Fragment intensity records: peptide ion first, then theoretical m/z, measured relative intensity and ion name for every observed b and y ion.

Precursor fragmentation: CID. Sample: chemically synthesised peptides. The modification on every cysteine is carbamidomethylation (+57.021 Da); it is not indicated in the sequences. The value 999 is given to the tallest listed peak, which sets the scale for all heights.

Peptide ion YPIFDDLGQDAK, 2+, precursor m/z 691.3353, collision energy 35
• 218.150 ... 80 <y2>
• 261.123 ... 140 <b2>
• 333.177 ... 40 <y3>
• 374.207 ... 110 <b3>
• 461.235 ... 20 <y4>
• 518.257 ... 180 <y5>
• 521.276 ... 70 <b4>
• 561.277 ... 60 <y10^2+>
• 609.804 ... 779 <y11^2+>
• 631.341 ... 290 <y6>
• 636.303 ... 100 <b5>
• 746.368 ... 200 <y7>
• 751.330 ... 150 <b6>
• 861.395 ... 480 <y8>
• 864.414 ... 40 <b7>
• 921.435 ... 20 <b8>
• 1008.463 ... 999 <y9>
• 1049.494 ... 30 <b9>
• 1121.547 ... 390 <y10>
• 1164.521 ... 260 <b10>
• 1218.600 ... 60 <y11>
• 1235.558 ... 30 <b11>

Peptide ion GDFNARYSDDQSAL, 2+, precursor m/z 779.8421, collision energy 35
• 290.171 ... 20 <y3>
• 418.230 ... 30 <y4>
• 434.167 ... 10 <b4>
• 505.204 ... 30 <b5>
• 533.257 ... 20 <y5>
• 571.231 ... 20 <b10^2+>
• 620.284 ... 20 <y11^2+>
• 635.260 ... 70 <b11^2+>
• 648.284 ... 90 <y6>
• 661.305 ... 180 <b6>
• 678.776 ... 330 <b12^2+>
• 693.818 ... 30 <y12^2+>
• 714.295 ... 999 <b13^2+>
• 735.316 ... 60 <y7>
• 751.331 ... 60 <y13^2+>
• 824.369 ... 90 <b7>
• 898.379 ... 70 <y8>
• 911.401 ... 110 <b8>
• 1026.427 ... 90 <b9>
• 1054.480 ... 60 <y9>
• 1125.517 ... 30 <y10>
• 1141.454 ... 90 <b10>
• 1269.513 ... 160 <b11>
• 1356.545 ... 50 <b12>

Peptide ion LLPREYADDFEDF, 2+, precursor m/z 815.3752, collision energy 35
• 281.113 ... 50 <y2>
• 410.156 ... 20 <y3>
• 480.329 ... 40 <b4>
• 537.267 ... 30 <b9^2+>
• 557.224 ... 70 <y4>
• 609.372 ... 40 <b5>
• 610.801 ... 70 <b10^2+>
• 653.765 ... 30 <y10^2+>
• 672.251 ... 100 <y5>
• 675.322 ... 220 <b11^2+>
• 702.291 ... 999 <y11^2+>
• 732.836 ... 699 <b12^2+>
• 758.833 ... 340 <y12^2+>
• 772.435 ... 230 <b6>
• 787.278 ... 440 <y6>
• 843.472 ... 130 <b7>
• 858.315 ... 50 <y7>
• 958.499 ... 100 <b8>
• 1021.379 ... 30 <y8>
• 1073.526 ... 150 <b9>
• 1150.421 ... 20 <y9>
• 1220.595 ... 140 <b10>
• 1349.637 ... 150 <b11>
• 1403.575 ... 100 <y11>